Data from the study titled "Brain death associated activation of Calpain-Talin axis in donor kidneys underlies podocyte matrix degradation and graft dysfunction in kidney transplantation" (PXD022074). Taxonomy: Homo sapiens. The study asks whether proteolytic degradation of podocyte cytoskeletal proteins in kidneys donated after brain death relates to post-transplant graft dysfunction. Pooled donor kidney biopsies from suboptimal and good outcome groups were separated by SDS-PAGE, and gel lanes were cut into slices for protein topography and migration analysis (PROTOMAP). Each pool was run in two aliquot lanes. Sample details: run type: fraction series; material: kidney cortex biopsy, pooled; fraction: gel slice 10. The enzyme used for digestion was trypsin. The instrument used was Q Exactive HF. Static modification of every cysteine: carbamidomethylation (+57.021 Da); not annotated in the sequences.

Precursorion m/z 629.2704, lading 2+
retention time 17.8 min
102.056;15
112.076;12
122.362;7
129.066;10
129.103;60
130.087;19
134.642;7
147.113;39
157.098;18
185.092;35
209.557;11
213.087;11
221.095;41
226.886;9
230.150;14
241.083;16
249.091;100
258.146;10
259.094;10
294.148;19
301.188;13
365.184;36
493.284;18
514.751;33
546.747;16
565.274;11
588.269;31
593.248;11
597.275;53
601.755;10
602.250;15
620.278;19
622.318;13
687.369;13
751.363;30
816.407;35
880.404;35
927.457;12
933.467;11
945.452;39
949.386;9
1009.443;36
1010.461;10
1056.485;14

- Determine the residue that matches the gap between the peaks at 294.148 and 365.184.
  The observed gap, 71.036, agrees with the residue mass of alanine (A), 71.037.

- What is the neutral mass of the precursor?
  1256.526 Da, the result of (m/z minus 1.00728) times 2.

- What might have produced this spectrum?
  - M(ox)TEEEEKAM(ox)K | firm

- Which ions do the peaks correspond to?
  102.06 (imm. E) | 129.10 (y1-H2O) | 130.09 (y1-NH3) | 147.11 (y1) | 185.09 (b2-CH4SO) | 221.10 (a2) | 230.15 (y2-CH4SO) | 249.09 (b2) | 258.15 (EK internal) | 294.15 (y2) | 301.19 (y3-CH4SO) | 365.18 (y3) | 493.28 (y4) | 546.75 (y9-H2O^2) | 622.32 (y5) | 687.37 (y6-CH4SO) | 751.36 (y6) | 816.41 (y7-CH4SO) | 880.40 (y7) | 945.45 (y8-CH4SO) | 1009.44 (y8)

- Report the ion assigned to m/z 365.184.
  The peak at m/z 365.184 is the ion y3, which here means the last 3 residues (AMK), charge 1+.

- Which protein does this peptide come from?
  Sodium/glucose cotransporter 1 (SLC5A1, P13866), residues 620 to 629.

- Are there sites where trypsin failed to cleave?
  No cut occurred after K7, so the count is 1.

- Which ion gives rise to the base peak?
  The peak at m/z 249.091 is b2: the first 2 residues (MT), charge 1+.